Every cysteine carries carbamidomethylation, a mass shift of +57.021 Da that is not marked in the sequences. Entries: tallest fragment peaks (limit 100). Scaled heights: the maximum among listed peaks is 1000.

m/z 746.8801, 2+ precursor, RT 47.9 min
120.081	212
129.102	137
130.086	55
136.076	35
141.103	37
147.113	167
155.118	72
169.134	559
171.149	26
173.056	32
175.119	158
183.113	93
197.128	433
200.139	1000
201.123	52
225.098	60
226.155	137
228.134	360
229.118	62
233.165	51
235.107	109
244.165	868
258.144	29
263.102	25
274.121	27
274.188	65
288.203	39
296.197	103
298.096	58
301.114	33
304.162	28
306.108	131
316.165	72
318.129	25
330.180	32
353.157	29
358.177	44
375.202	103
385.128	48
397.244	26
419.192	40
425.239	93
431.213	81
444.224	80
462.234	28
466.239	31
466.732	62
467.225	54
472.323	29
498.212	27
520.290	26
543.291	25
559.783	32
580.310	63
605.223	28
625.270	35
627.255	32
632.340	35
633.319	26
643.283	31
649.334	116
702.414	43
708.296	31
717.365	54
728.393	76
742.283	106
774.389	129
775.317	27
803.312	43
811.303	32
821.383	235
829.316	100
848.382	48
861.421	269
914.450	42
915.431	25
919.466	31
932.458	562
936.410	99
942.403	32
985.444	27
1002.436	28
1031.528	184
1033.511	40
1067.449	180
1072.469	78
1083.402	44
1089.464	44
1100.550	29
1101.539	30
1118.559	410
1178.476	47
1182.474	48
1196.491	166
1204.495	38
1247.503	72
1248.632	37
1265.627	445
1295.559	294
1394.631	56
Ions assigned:
120.081 → imm(F)
136.076 → imm(Y)
175.119 → y1
200.139 → a2
228.134 → b2
235.107 → FS internal
258.144 → SVA internal
304.162 → y2
353.157 → ASGH internal
358.177 → b3-NH3
375.202 → b3
431.213 → y7 2+
444.224 → b4-H2O
462.234 → b4
466.732 → y8 2+
467.225 → y3
543.291 → b5-H2O
559.783 → y10 2+
580.310 → y4
632.340 → b6
633.319 → y11 2+
717.365 → y5
774.389 → y6
861.421 → y7
914.450 → y8-H2O
915.431 → y8-NH3
932.458 → y8
1031.528 → y9
1100.550 → y10-H2O
1101.539 → y10-NH3
1118.559 → y10
1265.627 → y11
Candidate peptides:
- NIFSVASGHLYER (high)
PTMs: none
Formula: C67H101N19O20
Calculated monoisotopic mass: 1491.7470 Da
Precursor mass error: -0.9 ppm
Share of listed intensity explained: 44%
Observed mass: 1491.746 Da

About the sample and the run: The biological material was derived from Homo sapiens. Sample details: clinical group: histologically normal; time: adult; material: monocytes; extract: basic reversed-phase peptide fractionation; method: basic reversed-phase fractionation, LTQ Orbitrap Elite; fraction: 17. Fragmentation mode: HCD.